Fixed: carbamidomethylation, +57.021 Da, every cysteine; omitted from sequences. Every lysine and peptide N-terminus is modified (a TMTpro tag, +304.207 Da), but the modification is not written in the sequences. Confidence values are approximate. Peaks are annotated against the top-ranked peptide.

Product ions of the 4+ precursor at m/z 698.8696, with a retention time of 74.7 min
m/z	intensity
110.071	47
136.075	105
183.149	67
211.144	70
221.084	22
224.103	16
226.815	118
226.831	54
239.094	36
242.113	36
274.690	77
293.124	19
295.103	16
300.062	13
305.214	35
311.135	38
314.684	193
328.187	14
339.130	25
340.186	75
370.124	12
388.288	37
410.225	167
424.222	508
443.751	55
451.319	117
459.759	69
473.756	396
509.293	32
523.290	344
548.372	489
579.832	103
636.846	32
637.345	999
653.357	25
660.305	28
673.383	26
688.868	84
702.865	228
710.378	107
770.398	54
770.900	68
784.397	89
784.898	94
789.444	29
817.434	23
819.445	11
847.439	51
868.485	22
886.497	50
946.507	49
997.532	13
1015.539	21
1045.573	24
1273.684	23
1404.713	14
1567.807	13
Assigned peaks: 451.319: y1 | 548.372: y2 | 274.690: y2(2+) | 789.444: y5 | 886.497: y6 | 443.751: y6(2+) | 1015.539: y7 | 653.357: b3 | 710.378: b4 | 847.439: b5 | 424.222: b5(2+) | 946.507: b6 | 473.756: b6(2+) | 1045.573: b7 | 523.290: b7(2+) | 579.832: b8(2+) | 1273.684: b9 | 637.345: b9(2+) | 1404.713: b10 | 702.865: b10(2+) | 784.397: b11(2+) | 314.684: y3-NH3(2+) | 868.485: y6-H2O | 997.532: y7-H2O | 819.445: a5 | 183.149: int. PL-CO | 211.144: int. PL | 224.103: int. PGS-H2O | 242.113: int. PGS | 328.187: int. VID | 339.130: int. PGSN[Ammonia-loss] | 340.186: int. PLE | 110.071: imm. H | 136.075: imm. Y | 305.214: whole tag | 784.898: b11(2+) 13C
Best candidate: GQYGHVVIDMYPLEPGSN[Ammonia-loss]PK (0.70); or none of these (0.30)
Measured neutral mass: 2791.449 Da

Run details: Digestion enzyme: trypsin. Measurements were performed with Orbitrap Fusion Lumos as the instrument.